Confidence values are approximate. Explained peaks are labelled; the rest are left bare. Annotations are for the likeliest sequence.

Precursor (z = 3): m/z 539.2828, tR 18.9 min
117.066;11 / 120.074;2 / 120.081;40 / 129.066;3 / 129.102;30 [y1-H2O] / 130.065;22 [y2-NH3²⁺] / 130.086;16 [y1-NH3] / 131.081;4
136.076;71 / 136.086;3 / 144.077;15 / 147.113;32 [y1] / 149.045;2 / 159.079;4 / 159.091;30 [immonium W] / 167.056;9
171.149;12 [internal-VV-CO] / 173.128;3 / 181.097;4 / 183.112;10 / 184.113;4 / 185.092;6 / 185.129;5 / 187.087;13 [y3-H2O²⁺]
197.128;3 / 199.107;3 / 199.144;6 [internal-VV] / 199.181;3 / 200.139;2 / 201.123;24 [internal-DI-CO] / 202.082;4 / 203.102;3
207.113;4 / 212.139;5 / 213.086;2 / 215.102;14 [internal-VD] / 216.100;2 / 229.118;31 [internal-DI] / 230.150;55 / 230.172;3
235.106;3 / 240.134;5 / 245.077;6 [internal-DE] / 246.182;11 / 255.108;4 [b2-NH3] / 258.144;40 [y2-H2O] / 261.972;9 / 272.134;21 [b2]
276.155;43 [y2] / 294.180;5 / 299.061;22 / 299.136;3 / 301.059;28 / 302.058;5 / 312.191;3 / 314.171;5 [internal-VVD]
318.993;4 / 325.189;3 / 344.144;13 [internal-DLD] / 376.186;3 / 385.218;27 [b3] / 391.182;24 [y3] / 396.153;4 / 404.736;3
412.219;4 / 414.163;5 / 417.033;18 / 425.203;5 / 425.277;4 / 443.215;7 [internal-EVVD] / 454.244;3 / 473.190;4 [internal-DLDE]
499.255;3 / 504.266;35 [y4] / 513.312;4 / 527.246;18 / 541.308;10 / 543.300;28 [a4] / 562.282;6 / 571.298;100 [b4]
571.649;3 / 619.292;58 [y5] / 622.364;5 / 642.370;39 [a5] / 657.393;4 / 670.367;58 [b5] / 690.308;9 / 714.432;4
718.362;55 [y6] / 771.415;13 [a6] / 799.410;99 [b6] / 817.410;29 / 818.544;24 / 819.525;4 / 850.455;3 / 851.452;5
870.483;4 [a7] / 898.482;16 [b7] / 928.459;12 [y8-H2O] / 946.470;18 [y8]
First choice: RDIWVEVVDLDEK
Confidence: 99%
Modified residues: none; Chemical formula: C72H114N18O24; Calculated monoisotopic mass: 1614.8253 Da; Error: +0.8 ppm; Cleavages seen: 11 of 12; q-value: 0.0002; Species: Helicobacter pylori; Stretches of unproven order: R1-D2

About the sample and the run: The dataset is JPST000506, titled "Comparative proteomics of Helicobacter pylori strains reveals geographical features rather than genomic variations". Sample conditions: organism: Helicobacter pylori. Enzymatic digestion was performed using trypsin.